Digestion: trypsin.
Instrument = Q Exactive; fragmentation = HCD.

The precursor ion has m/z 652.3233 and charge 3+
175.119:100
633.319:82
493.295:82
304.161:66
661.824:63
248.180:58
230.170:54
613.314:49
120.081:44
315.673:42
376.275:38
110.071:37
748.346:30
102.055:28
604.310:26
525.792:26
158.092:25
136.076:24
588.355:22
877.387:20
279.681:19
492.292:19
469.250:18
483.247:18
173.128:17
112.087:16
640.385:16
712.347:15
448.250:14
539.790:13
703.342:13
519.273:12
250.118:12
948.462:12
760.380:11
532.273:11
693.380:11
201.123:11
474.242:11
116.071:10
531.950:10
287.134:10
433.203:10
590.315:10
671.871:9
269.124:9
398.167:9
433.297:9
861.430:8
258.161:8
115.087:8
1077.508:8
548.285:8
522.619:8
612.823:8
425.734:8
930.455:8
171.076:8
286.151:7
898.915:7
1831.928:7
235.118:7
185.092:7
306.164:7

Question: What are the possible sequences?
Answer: (tmt)-ERDFTSLEN(deam)TVEER, firm

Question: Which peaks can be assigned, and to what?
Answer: 102.055 = E immonium | 112.087 = R-NH3 immonium | 120.081 = F immonium | 158.092 = y1-NH3 | 173.128 = internal SL-CO | 175.119 = y1 | 201.123 = internal SL | 230.170 = intact tag | 258.161 = b2++ | 286.151 = y2-H2O | 287.134 = y2-NH3 | 304.161 = y2 | 315.673 = b3++ | 433.203 = y3 | 474.242 = b6-H2O++ | 483.247 = b6++ | 532.273 = y4 | 539.790 = b7++ | 604.310 = b8++ | 613.314 = b3-NH3 | 633.319 = y5 | 661.824 = b9++ | 703.342 = b10-H2O++ | 712.347 = b10++ | 748.346 = y6 | 760.380 = b4-NH3 | 861.430 = b5-NH3 | 877.387 = y7 | 948.462 = b6-NH3 | 1077.508 = y9